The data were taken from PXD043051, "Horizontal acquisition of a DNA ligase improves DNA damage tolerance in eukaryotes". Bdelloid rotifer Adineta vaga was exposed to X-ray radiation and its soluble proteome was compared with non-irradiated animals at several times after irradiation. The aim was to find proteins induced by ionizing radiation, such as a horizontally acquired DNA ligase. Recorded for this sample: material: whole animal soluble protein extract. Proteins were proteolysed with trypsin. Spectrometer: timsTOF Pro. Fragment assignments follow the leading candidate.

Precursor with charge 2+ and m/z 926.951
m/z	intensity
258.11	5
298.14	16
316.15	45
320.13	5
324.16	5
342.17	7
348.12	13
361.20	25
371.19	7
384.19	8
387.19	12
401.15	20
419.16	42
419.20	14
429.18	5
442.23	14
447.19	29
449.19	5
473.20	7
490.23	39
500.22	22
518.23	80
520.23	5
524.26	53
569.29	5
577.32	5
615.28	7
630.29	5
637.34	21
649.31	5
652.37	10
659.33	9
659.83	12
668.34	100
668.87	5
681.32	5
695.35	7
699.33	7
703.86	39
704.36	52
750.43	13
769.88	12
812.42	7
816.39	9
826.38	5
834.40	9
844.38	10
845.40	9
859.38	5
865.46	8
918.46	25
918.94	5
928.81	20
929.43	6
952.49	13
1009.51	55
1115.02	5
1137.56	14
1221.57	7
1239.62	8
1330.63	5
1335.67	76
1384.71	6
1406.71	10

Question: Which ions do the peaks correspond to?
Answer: 298.14: internal SDL-H2O, 316.15: internal SDL, 361.20: y(2), 384.19: internal PTQG, 524.26: y(3), 569.29: y(9) 2+, 637.34: y(4), 659.33: y(11)-H2O 2+, 659.83: y(11)-NH3 2+, 668.34: y(11) 2+, 750.43: y(5), 826.38: b(7)-H2O, 865.46: y(6), 952.49: y(7), 1009.51: y(8), 1137.56: y(9), 1221.57: y(10)-NH3, 1335.67: y(11)

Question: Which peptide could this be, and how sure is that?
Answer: RETMPTQGSDLIYWR [confident, 99%]

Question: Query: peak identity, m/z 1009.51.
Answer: The peak at m/z 1009.51 is the ion y(8), which here means the last 8 residues (GSDLIYWR), charge 1+.

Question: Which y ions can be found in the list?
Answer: y2, y3, y4, y5, y6, y7, y8, y9 and y11.